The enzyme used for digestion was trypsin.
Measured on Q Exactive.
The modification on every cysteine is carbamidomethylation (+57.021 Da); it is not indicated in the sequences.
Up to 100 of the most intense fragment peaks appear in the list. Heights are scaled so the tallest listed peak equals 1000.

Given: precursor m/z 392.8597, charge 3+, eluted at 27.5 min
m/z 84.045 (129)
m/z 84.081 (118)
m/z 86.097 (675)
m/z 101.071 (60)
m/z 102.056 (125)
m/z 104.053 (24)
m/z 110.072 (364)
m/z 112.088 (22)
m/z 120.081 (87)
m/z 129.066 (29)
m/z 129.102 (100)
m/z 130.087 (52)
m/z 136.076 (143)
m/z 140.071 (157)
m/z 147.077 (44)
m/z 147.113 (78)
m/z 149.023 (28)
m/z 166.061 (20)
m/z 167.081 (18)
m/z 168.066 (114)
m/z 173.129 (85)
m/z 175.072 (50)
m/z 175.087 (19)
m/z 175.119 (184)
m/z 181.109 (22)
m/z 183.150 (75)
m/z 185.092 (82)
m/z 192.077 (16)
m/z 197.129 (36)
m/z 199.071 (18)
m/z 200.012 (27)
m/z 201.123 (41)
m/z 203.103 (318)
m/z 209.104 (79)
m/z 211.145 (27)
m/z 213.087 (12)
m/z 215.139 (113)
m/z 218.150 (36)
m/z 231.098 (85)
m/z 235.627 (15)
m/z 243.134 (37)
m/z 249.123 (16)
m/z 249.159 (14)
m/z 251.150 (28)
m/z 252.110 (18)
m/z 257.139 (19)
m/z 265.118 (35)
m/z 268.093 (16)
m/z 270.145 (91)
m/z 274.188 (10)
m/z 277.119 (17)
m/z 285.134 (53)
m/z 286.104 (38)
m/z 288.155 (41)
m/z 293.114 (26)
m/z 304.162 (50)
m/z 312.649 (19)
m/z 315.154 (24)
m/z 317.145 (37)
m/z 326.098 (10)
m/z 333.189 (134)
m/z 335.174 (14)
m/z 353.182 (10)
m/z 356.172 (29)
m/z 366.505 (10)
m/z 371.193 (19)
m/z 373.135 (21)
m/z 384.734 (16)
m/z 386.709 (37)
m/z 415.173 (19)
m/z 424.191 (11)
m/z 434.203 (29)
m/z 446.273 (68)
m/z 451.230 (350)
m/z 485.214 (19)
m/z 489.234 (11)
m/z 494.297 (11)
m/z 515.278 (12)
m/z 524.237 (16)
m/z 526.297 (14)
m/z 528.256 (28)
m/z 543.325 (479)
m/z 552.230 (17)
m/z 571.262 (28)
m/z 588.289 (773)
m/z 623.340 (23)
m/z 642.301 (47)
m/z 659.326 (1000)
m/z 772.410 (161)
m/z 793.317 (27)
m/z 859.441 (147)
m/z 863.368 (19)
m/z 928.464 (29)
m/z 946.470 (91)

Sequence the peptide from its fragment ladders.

In neutral form, the 3+ precursor at m/z 392.8597 has a mass of 1175.557 Da.

For the y series, read from the C-terminus and start from water plus a proton (19.018):
y1 175.119: +156.101 = R
y2 304.162: +129.043 = E
y3 451.230: +147.068 = F
y4 588.289: +137.059 = H
y5 659.326: +71.037 = A
y6 772.410: +113.084 = L/I
y7 859.441: +87.031 = S
y8 946.470: +87.029 = S
From the final y ion to the whole peptide (MH+): 230.09 = tentatively E + T, or M + V, order unknown

What the steps support is <230.09>SSLAHFER; they leave the rest open. L = Leu or Ile.

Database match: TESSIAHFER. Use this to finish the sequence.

Gap 230.09 -> TE (230.090)
Calculated mass 1175.557 Da; observed 1175.557 Da.

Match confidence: 0.99
Fragment matches: [(659.326, "y5"), (588.289, "y4"), (86.097, "immonium L/I"), (110.072, "immonium H"), (451.230, "y3"), (203.103, "a2"), (175.119, "y1"), (772.410, "y6"), (859.441, "y7"), (84.045, "immonium E-H2O"), (102.056, "immonium E"), (946.470, "y8"), (270.145, "internal SSI-H2O"), (120.081, "immonium F"), (231.098, "b2"), (173.129, "internal SI-CO"), (209.104, "internal AH"), (285.134, "internal HF"), (304.162, "y2"), (175.072, "internal SS"), (642.301, "y5-NH3"), (147.077, "internal SS-CO"), (201.123, "internal SI"), (288.155, "internal SSI"), (386.709, "y6²⁺"), (356.172, "internal AHF"), (434.203, "y3-NH3"), (928.464, "y8-H2O"), (112.088, "immonium R-NH3"), (181.109, "internal AH-CO"), (485.214, "internal AHFE"), (257.139, "internal HF-CO"), (277.119, "internal FE"), (249.123, "internal FE-CO"), (213.087, "b2-H2O")]